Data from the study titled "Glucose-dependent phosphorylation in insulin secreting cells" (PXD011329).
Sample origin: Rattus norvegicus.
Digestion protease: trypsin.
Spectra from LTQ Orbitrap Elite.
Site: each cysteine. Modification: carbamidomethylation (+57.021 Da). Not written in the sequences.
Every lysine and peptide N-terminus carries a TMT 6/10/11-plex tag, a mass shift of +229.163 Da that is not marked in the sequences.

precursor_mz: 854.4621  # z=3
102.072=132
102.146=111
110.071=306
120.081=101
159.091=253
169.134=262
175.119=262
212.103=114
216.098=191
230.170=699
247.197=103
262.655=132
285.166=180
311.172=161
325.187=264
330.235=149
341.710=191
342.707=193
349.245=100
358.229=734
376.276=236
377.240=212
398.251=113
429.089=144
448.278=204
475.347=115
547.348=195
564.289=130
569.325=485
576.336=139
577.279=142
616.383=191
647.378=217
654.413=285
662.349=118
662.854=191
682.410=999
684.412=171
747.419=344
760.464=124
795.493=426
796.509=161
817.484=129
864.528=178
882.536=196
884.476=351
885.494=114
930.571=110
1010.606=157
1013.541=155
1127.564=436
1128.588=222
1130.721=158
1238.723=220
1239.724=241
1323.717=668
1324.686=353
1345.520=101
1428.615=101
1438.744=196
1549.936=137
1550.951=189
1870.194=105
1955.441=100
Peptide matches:
1. QPNIISQLDPVNEHMLNTIR (99%)
PTMs: only the fixed ones; Chemical formula: C108[13C]4H186N31[15N]O34S; Precursor mass error: +0.4 ppm; Bond coverage: 10 of 19; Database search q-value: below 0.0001; Organism: Rattus norvegicus; Precursor neutral mass: 2560.364 Da
Peak identities: 110.07 Imm-H, 175.12 y1, 230.17 whole tag, 311.17 PVN internal, 325.19 PNI internal, 330.24 a1, 358.23 b1, 564.29 y9++, 569.33 b3, 616.38 y5, 654.41 a4, 662.35 y11++, 682.41 b4, 747.42 y6, 795.49 b5, 884.48 y7, 1127.56 y9, 1128.59 b18-H2O++